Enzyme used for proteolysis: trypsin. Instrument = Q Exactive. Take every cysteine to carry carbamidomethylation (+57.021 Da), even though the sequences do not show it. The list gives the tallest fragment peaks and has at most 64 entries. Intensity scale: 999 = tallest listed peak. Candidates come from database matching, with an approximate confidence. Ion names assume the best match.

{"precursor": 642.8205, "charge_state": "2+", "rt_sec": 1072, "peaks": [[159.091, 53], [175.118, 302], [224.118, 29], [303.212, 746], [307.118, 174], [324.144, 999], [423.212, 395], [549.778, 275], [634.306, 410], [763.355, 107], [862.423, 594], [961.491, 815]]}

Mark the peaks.
y1 +R 175.118 | y2 +K 303.212 | y5 +SED 634.306 | y6 +E 763.355 | y7 +V 862.423 | y8 +V 961.491 | y9²⁺ +H 549.778 | b2 +WH 324.144 | b3 +V 423.212 | W immonium 159.091

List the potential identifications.
WHVVESEDKR [almost certain]

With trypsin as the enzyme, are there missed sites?
Missed cleavage count: 1; located after K9.

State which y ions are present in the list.
y1, y2, y5, y6, y7, y8 and y9.